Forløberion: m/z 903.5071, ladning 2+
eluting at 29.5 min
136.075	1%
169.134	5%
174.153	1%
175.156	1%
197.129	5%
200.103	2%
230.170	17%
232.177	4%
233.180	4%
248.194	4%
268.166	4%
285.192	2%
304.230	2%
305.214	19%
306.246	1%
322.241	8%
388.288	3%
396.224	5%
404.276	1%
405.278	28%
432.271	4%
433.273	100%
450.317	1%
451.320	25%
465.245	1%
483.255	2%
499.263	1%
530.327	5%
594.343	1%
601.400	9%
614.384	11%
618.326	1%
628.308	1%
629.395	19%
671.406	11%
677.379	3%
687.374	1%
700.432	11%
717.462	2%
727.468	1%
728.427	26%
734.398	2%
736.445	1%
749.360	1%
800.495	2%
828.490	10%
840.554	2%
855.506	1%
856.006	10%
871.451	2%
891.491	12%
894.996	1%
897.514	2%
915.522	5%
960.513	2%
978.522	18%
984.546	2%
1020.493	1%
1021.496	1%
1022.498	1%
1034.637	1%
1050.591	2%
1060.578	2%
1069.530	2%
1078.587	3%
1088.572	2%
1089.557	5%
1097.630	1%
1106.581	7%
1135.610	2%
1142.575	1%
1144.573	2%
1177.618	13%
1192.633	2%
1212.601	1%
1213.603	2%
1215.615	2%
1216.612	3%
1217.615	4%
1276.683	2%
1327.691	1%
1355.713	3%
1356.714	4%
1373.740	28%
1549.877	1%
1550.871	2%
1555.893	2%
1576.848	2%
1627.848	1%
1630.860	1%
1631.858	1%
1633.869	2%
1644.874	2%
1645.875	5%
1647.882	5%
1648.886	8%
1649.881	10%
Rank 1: (+304.21)-QPVAQSYGGYK(+304.21), probability 99%
Mods: a TMTpro tag on the N-terminus and a TMTpro tag on K11
Formula: C70[13C]14H130N16[15N]4O23
Calculated monoisotopic mass: 1804.9969 Da
Share of listed intensity explained: 72%
Backbone bonds with an ion: 10 of 10
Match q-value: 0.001
Specificity: one end was not made by the enzyme
Residues the ladder does not order: none
Interpreted peaks:
y(1) 451.32
y(2) 614.38
y(3) 671.41
y(4) 728.43
y(5) 891.49
y(6) 978.52
y(7) 1106.58
y(8) 1177.62
y(9) 1276.68
y(10) 1373.74
y(10)^2+ 687.37
b(1) 433.27
b(2) 530.33
b(3) 629.40
b(4) 700.43
b(5) 828.49
b(6) 915.52
b(7) 1078.59
b(8) 1135.61
b(9) 1192.63
y(6)-18 960.51
y(7)-18 1088.57
y(7)-17 1089.56
y(10)-17 1356.71
b(6)-18 897.51
b(7)-18 1060.58
a(1) 405.28
a(3) 601.40
a(5) 800.50
a(7) 1050.59
prec-17^2+ 895.00
PV-28 internal 169.13
PV internal 197.13
AQ internal 200.10
PVA internal 268.17
PVAQ internal 396.22
PVAQS internal 483.26
imm Y 136.08
whole tag 305.21

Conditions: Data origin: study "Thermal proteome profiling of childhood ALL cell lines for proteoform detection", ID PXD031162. organism=Homo sapiens. Sample conditions: material: cells; health: childhood B cell precursor acute lymphoblastic leukemia; extract: soluble protein after heat treatment; fraction: 56. Proteins were subjected to digestion with trypsin. Fragmentation by HCD; spectra measured on Q Exactive HF.